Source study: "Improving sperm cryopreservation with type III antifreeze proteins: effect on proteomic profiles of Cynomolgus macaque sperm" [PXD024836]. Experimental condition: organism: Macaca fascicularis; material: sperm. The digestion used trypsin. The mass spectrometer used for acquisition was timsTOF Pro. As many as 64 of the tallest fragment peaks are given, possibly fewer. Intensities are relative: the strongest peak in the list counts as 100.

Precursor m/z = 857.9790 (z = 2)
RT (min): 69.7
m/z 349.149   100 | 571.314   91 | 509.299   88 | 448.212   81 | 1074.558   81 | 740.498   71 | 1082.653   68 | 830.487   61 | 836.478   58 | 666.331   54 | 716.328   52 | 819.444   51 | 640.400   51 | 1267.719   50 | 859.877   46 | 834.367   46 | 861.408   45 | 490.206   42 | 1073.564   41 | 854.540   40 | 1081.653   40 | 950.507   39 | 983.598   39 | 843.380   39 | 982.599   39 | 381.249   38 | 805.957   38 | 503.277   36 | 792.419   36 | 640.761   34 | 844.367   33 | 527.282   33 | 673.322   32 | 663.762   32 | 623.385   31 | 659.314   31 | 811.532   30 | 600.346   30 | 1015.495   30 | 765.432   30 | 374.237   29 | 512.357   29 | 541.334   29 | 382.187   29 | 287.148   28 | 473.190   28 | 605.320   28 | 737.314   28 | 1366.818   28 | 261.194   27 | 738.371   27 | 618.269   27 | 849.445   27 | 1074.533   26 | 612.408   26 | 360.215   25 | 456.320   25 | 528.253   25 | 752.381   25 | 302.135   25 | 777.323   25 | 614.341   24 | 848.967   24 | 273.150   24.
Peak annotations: 349.15 is b3 | 448.21 is b4 | 528.25 is int. WVQN | 541.33 is y9++ | 716.33 is b6-NH3 | 740.50 is y6 | 765.43 is y12++ | 848.97 is precursor-H2O++ | 854.54 is y7 | 861.41 is b7 | 982.60 is y8 | 983.60 is y8 isotope | 1081.65 is y9 | 1267.72 is y10 | 1366.82 is y11
Ranking:
  NAYVWVQNPLKVLK[+43.0058] (tentative, 55%)
  NAYVWVQNPLK[+43.0058]VLK (doubtful, 35%)